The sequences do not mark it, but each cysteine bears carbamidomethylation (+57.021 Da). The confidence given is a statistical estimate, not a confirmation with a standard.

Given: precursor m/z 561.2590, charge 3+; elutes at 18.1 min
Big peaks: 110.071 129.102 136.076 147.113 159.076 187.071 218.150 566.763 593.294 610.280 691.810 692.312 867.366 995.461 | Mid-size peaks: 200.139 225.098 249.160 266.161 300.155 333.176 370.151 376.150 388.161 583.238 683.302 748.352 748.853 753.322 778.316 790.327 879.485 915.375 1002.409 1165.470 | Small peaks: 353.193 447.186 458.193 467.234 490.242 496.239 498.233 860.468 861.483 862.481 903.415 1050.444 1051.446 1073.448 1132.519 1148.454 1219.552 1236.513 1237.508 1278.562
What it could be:
1. DAIYSHKNCPYDAK [0.99]
Modified residues: only the fixed ones | Molecular formula: C73H108N20O24S | Calculated monoisotopic mass: 1680.7566 Da | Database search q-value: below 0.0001 | Neutral mass: 1680.755 Da
Identified fragments: 110.071 = imm H; 129.102 = y1-H2O; 136.076 = imm Y; 147.113 = y1; 159.076 = a2; 187.071 = b2; 200.139 = y2-H2O; 218.150 = y2; 225.098 = int(SH); 266.161 = int(HK); 300.155 = b3; 333.176 = y3; 353.193 = int(SHK); 370.151 = int(YSH-H2O); 376.150 = int(PYD); 388.161 = int(YSH); 447.186 = int(PYDA); 467.234 = int(SHKN); 496.239 = y4; 498.233 = y8++; 566.763 = y9++; 593.294 = y5; 610.280 = y10++; 683.302 = y11-NH3++; 691.810 = y11++; 692.312 = y11++ M+1; 748.352 = y12++; 748.853 = y12++ M+1; 753.322 = y6; 867.366 = y7; 995.461 = y8; 1132.519 = y9; 1219.552 = y10

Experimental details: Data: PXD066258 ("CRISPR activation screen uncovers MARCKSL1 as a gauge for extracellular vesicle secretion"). Material from Homo sapiens was analysed. Proteins were proteolysed with trypsin. MS/MS fragmentation: HCD.